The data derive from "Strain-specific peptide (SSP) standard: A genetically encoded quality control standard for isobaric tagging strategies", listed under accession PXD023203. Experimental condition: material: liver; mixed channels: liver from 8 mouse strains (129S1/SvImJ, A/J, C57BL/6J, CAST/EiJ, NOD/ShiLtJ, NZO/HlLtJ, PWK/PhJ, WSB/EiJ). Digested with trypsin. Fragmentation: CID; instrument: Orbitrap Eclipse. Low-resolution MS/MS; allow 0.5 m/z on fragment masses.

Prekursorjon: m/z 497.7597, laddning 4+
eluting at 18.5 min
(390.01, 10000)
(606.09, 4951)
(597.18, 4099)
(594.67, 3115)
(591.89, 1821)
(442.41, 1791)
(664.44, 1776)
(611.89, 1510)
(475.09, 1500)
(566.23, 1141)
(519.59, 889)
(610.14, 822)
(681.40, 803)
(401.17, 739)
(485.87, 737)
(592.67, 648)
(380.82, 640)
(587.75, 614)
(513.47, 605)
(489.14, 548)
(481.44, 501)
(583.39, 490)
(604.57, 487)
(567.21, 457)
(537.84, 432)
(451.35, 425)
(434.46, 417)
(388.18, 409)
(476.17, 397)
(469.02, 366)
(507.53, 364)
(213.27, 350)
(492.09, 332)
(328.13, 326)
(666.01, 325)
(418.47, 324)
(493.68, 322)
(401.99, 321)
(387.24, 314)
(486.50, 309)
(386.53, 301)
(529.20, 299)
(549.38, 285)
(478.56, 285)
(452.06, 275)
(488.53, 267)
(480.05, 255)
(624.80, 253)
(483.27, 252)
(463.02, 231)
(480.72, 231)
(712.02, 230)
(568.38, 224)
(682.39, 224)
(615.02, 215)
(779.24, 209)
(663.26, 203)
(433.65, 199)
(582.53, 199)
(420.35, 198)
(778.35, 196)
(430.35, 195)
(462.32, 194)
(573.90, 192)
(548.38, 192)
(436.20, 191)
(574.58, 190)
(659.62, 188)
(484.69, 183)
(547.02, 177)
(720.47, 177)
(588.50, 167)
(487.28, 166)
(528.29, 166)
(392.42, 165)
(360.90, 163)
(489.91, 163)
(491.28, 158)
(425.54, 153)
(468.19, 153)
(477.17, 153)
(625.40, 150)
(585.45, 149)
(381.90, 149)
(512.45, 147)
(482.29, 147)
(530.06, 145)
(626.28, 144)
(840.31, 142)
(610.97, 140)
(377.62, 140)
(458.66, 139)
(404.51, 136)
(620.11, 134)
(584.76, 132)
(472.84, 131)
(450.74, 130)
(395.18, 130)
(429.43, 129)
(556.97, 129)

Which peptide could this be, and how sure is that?
- (+304.21)-LMDHGQSHPDDK(+304.21) | 99%

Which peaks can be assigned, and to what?
y_4 2+: 390.01
y_9 3+: 442.41
y_1: 451.35
y_2 or y_7 2+: 566.23
y_8 2+: 594.67
b_8-H2O 2+ or b_8-NH3 2+: 597.18
b_8 2+: 606.09
b_3: 664.44
y_3: 681.40
y_3 isotope: 682.39

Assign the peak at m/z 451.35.
The annotation at m/z 451.35 is y_1, which stands for the last residue (K), charge 1+.

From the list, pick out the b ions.
b3 and b8.

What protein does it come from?
MICOS complex subunit Mic27 (Apool, Q78IK4), residues 247 to 258.